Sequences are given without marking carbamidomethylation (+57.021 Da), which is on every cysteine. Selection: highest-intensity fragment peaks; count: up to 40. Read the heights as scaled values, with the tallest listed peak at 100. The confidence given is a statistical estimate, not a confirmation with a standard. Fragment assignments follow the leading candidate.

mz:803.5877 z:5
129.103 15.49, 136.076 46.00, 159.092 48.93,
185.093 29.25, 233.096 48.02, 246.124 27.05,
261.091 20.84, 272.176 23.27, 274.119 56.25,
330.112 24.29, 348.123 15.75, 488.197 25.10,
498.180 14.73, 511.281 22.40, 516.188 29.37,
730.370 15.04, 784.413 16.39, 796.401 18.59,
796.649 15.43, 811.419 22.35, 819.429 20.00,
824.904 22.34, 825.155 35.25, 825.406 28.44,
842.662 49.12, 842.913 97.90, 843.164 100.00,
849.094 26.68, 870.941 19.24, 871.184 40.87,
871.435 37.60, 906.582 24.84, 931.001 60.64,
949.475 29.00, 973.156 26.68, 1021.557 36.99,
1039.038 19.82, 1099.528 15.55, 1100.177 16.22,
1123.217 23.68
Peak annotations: 811.419: y8 | 1021.557: y10 +PI | 511.281: y10^2 | 819.429: y16^2 | 849.094: y24^3 | 949.475: y27^3 +STI | 973.156: y28^3 +A | 1099.528: y31^3 +DTY | 1123.217: y32^3 +A | 261.091: b2 +EM | 348.123: b3 +S | 330.112: b3-H2O | 516.188: b4-H2O | 233.096: a2 | 136.076: immonium Y | 159.092: immonium W
Sequence: EMSWIADTYASTIGHYDINAHACVTGKPISQGGIHGR (0.90)
Modified residues: only the fixed ones
Calculated mass: 4012.8949 Da
Matched intensity: 36%
Bond coverage: 10 of 36
Measured neutral mass: 4012.902 Da

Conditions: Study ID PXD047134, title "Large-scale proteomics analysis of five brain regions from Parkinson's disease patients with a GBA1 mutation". The biological source of the sample is Homo sapiens. The protease here was trypsin. Mass spectrometer: Q Exactive HF. Fragmentation method: HCD.